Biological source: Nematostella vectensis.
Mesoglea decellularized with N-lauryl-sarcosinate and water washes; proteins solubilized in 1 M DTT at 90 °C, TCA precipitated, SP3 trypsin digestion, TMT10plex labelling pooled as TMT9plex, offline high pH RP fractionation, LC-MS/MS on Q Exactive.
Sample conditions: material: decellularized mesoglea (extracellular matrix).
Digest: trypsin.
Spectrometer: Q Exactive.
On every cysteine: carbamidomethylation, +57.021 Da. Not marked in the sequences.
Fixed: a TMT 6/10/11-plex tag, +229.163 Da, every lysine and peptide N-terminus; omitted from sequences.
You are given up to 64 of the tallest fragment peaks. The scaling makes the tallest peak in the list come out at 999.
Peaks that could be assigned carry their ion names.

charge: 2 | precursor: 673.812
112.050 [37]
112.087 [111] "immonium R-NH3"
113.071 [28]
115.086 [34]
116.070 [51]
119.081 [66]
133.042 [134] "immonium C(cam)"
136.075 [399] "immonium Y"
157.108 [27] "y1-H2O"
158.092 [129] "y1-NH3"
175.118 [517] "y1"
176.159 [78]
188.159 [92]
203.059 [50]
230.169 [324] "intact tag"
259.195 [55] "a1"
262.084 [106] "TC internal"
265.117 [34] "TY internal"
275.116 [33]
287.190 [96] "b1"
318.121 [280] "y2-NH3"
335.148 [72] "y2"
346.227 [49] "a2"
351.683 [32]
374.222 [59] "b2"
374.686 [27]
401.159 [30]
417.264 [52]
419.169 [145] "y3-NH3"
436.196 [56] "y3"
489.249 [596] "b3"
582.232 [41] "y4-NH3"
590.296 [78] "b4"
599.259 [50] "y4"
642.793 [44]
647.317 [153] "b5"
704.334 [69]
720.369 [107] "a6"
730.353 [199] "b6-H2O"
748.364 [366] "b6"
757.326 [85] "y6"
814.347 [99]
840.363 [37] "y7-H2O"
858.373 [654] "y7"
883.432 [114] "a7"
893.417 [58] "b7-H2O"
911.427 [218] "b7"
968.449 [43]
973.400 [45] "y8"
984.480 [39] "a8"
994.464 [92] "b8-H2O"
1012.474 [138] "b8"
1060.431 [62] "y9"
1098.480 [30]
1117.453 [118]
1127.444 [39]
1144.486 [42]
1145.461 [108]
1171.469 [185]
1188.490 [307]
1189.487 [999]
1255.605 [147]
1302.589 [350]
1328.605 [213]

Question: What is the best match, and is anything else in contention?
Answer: GSDTGTYTCR - 0.99